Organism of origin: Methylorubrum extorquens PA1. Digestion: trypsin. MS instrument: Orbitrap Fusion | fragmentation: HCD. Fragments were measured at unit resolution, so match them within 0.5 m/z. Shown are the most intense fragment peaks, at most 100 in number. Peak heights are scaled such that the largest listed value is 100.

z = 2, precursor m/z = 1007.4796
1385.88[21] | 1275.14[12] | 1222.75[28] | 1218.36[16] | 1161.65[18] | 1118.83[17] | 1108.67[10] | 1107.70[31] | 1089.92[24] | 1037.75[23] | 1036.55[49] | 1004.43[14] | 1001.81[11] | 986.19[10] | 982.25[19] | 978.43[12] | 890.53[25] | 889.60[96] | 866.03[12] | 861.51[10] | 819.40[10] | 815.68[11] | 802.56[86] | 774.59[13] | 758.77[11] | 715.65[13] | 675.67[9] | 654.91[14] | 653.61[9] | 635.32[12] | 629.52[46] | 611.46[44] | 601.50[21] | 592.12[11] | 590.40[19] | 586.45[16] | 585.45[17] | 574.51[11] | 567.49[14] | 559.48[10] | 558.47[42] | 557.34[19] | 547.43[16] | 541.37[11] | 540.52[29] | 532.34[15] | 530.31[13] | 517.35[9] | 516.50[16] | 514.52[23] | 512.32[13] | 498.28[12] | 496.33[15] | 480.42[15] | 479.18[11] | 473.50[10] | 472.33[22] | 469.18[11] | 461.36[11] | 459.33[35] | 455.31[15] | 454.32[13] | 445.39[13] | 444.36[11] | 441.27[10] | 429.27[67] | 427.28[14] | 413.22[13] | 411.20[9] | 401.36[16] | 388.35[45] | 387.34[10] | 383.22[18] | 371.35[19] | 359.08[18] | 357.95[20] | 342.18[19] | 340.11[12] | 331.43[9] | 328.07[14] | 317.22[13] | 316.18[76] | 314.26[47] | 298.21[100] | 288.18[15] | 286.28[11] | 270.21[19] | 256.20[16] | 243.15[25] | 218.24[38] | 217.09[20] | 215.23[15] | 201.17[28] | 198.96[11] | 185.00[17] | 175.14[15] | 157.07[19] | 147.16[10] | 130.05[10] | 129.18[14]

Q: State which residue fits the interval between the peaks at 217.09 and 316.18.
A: Taking the difference yields 99.09, in agreement with valine (V), residue mass 99.07.

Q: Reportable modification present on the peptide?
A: The answer is no.

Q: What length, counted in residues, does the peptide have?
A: 19 residues long.

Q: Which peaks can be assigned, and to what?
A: y1 (147.16), y2 (218.24), y3 (331.43), y4 (388.35), y5 (459.33), y6 (590.40), y8 (802.56), y9 (889.60), y9^2 (445.39), y10 (1036.55), y11 (1107.70), y12 (1222.75), y13 (1385.88), b2 (217.09), b3 (316.18), b4 (429.27), b5 (558.47), b6 (629.52), b9 (978.43), y1-18 (129.18), y4-17 (371.35), b3-18 (298.21), b5-18 (540.52), b6-18 (611.46), b7-18 (774.59), a3 (288.18), a4 (401.36), a6 (601.50), b5-18+i (541.37), b5+i (559.48), y9+i (890.53), y11+i (1108.67)

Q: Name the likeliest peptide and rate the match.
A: DTVLEAYDAFSPDMAGIAK
Confidence: 0.99

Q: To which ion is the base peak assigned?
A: Identity of m/z 298.21: b3-18 - the first 3 residues (DTV), charge 1+ after loss of water.